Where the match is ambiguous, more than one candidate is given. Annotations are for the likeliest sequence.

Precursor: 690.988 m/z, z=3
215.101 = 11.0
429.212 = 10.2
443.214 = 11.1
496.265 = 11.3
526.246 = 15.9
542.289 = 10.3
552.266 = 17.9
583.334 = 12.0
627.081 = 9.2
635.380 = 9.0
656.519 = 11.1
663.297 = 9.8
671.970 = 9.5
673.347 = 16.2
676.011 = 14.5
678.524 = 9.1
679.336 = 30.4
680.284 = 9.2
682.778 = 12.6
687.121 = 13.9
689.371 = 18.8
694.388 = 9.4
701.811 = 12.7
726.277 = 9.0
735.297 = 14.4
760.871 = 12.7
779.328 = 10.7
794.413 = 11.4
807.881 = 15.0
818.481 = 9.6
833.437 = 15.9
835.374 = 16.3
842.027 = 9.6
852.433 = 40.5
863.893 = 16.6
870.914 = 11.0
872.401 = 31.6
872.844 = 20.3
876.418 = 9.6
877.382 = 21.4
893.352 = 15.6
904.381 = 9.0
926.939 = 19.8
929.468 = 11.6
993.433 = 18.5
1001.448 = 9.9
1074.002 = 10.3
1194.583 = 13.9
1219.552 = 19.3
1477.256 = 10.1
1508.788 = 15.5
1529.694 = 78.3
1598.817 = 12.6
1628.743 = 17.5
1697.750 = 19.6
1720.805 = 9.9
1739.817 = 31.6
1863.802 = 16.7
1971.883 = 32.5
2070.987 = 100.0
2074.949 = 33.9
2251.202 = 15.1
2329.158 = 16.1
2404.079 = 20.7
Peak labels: b2+ 215.10; b4+ 443.21; b5+ 542.29; y4+ 583.33; y7+ 852.43; y15-NH3++ 863.89; y15++ 872.40; b8+ 877.38; y10+ 1194.58; b11+ 1219.55; y13+ 1529.69; y14+ 1628.74; y17+ 1971.88
Shortlist:
#1 VDIDVPDVDVQGPDWHLK with an aluminium ion in place of three protons (+23.958 Da) (unlocalised) (possible)

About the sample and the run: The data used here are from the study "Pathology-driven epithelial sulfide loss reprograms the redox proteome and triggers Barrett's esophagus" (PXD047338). Sample species: Homo sapiens. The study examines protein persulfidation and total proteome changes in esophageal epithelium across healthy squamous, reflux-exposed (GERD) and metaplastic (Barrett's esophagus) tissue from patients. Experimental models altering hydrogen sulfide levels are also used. Experimental condition: material: esophageal biopsy. Peptides were generated by digestion with trypsin. Data acquired on timsTOF Pro 2.